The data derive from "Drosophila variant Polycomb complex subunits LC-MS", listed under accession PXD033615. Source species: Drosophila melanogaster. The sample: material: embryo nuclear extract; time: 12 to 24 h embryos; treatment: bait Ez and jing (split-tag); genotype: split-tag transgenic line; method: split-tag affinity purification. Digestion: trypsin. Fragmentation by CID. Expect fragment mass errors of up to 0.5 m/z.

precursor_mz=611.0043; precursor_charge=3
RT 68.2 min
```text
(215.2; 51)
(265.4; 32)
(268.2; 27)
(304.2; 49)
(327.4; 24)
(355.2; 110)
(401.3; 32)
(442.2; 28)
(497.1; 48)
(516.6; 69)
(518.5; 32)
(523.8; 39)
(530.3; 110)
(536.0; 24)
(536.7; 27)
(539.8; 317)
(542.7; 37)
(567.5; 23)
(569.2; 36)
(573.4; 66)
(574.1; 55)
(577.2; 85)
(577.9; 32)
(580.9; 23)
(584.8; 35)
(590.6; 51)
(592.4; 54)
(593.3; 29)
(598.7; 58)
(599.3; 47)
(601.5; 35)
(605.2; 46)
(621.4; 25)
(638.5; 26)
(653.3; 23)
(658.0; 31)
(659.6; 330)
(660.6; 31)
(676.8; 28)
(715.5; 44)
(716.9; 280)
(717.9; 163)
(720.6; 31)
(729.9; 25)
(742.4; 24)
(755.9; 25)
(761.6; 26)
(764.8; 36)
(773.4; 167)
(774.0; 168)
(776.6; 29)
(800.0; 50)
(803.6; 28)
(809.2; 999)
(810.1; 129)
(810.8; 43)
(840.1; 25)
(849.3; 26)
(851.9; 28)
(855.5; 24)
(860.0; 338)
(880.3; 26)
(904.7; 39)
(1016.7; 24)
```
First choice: ITALDPTKIYGKPEER
ID confidence: 0.99
Modified residues: none; Molecular formula: C82H135N21O26; Matched intensity: 54%; Order not shown by the fragments: P6-Y10, G11-K12, P13-E14, E15-R16
Peak assignments: b_2 at 215.2 | b_3-H2O at 268.2 | y_2 at 304.2 | y_4 at 530.3 | y_14³⁺ at 539.8 | y_11²⁺ at 659.6 | y_6 at 715.5 | y_12²⁺ at 716.9 | y_13²⁺ at 773.4 | y_14²⁺ at 809.2 | y_15²⁺ at 860.0